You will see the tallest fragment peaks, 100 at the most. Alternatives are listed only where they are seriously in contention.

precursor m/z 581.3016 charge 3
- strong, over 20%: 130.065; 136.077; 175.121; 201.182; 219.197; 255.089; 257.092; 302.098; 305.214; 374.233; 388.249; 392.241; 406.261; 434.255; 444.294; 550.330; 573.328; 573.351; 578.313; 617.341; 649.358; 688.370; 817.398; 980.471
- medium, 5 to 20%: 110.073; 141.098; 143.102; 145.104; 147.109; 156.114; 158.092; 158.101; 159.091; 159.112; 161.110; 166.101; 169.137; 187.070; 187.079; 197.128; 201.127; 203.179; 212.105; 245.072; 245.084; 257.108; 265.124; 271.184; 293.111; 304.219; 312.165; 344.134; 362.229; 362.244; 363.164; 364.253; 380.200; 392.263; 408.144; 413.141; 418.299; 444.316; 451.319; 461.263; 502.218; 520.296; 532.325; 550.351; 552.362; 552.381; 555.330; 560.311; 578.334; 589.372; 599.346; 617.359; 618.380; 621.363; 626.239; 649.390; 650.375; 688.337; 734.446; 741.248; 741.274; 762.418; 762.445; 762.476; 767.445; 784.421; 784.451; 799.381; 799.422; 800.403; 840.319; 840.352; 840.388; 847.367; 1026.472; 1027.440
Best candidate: [iTRAQ8plex]-SWALYEDEGVIR, probability 90%
Modified residues: an iTRAQ 8-plex tag on the N-terminus
Mass error: -9.2 ppm
Precursor neutral mass: 1740.883 Da
Stretches of unproven order: G9-I11
Peak annotations: 175.121 (y1), 444.294 (y4), 573.328 (y5), 688.370 (y6), 817.398 (y7), 980.471 (y8), 392.241 (b1), 578.334 (b2), 649.358 (b3), 762.445 (b4), 158.092 (y1-17), 555.330 (y5-18), 799.381 (y7-18), 560.311 (b2-18), 364.253 (a1), 550.330 (a2), 621.363 (a3), 734.446 (a4), 302.098 (internal DEG), 408.144 (internal YED), 136.077 (imm Y), 159.091 (imm W), 305.214 (cleaved tag)

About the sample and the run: The sample comes from Felis catus. Digestion was done with trypsin. Instrument = TripleTOF 5600.